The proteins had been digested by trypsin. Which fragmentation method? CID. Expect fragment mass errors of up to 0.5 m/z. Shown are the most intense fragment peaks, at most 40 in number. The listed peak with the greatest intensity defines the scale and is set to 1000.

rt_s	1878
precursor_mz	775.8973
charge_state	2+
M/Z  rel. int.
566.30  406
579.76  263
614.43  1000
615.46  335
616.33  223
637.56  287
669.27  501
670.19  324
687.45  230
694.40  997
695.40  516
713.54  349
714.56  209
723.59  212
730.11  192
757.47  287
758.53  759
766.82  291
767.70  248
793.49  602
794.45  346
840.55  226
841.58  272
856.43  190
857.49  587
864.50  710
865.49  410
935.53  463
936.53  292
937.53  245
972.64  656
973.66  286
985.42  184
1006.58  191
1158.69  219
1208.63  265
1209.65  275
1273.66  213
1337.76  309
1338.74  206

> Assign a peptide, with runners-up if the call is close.
NYDSVMQVPKIEK
Reliability: high, 99%

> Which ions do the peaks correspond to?
y5+ at 614.43; y5+ 13C at 615.46; y11++ at 637.56; y6+ at 713.54; y6+ 13C at 714.56; parent-H2O++ at 766.82; y7+ at 841.58; y8+ at 972.64; y8+ 13C at 973.66; y10+ at 1158.69; y11+ at 1273.66

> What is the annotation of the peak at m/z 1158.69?
Assignment for m/z 1158.69: y10+, i.e. the last 10 residues (SVMQVPKIEK), charge 1+.